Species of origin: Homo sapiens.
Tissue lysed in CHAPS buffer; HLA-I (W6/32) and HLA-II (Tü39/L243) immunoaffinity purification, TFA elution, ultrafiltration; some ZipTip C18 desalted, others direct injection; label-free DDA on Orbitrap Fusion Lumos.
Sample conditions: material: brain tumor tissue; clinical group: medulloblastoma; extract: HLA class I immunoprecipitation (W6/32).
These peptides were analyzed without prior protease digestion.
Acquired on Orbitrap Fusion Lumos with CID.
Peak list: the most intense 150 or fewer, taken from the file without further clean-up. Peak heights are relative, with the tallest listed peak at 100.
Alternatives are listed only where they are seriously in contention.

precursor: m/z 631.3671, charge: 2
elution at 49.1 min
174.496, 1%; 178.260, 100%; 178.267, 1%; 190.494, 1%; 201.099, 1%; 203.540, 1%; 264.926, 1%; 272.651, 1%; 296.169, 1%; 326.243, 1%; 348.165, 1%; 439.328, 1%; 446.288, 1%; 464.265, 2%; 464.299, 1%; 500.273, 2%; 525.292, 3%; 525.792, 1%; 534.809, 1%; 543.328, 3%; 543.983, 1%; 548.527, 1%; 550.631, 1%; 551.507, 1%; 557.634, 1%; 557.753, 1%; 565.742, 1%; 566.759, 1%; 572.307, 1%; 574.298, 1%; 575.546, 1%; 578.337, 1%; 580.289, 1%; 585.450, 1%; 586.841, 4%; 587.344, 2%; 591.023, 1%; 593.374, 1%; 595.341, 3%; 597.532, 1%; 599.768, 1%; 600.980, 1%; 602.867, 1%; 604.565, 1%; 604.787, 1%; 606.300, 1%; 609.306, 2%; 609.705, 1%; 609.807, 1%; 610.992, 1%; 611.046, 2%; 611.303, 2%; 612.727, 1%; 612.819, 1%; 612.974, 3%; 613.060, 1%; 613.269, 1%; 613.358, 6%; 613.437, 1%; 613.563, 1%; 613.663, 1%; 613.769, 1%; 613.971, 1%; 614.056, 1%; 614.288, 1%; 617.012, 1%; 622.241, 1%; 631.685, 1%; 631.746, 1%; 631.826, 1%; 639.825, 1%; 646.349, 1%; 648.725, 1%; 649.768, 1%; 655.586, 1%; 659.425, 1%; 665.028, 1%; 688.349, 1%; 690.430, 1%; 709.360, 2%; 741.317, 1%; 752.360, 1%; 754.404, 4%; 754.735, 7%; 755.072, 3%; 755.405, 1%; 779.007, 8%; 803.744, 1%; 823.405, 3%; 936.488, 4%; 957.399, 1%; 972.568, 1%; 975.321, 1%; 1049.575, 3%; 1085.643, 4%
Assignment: VIILNHPGQISA
ID confidence: very high, 99%
PTMs: none
Error: +0.5 ppm
Matched intensity: 15%
Cleavages seen: 8 of 11
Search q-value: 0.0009
Order taken from the database: V1-I2, P7-Q9
Peak identities:
326.243  b3
439.328  b4
525.292  y10^2+
525.792  y10^2+ isotope
534.809  b10-NH3^2+
543.328  b10^2+
572.307  y6
578.337  b11-NH3^2+
586.841  b11^2+
587.344  b11^2+ isotope
690.430  b6
709.360  y7
823.405  y8
936.488  y9
972.568  b9
1049.575  y10
1085.643  b10